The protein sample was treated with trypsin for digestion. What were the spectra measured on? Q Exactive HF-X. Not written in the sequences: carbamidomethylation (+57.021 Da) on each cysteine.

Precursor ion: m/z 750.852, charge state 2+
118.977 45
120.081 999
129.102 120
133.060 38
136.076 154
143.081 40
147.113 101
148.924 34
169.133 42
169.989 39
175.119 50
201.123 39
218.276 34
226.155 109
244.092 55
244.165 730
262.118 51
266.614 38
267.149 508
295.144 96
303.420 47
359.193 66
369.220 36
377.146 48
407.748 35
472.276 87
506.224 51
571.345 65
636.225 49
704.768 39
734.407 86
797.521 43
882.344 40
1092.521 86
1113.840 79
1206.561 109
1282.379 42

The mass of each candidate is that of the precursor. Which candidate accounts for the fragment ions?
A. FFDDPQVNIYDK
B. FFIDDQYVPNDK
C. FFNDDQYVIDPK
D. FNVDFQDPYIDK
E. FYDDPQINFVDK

C, i.e. FFNDDQYVIDPK. Matching the b and y ions to the spectrum gives 3 for A, 3 for B, 9 for C, 2 for D and 1 for E.

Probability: 99%
Annotated peaks:
m/z 147.113: y1
m/z 244.165: y2
m/z 359.193: y3
m/z 472.276: y4
m/z 571.345: y5
m/z 734.407: y6
m/z 1092.521: y9
m/z 1206.561: y10
m/z 295.144: b2
m/z 129.102: y1-H2O
m/z 226.155: y2-H2O
m/z 267.149: a2
m/z 244.092: internal DQ
m/z 262.118: internal FN
m/z 377.146: internal FND
m/z 506.224: internal DQYV
m/z 120.081: immonium F
m/z 136.076: immonium Y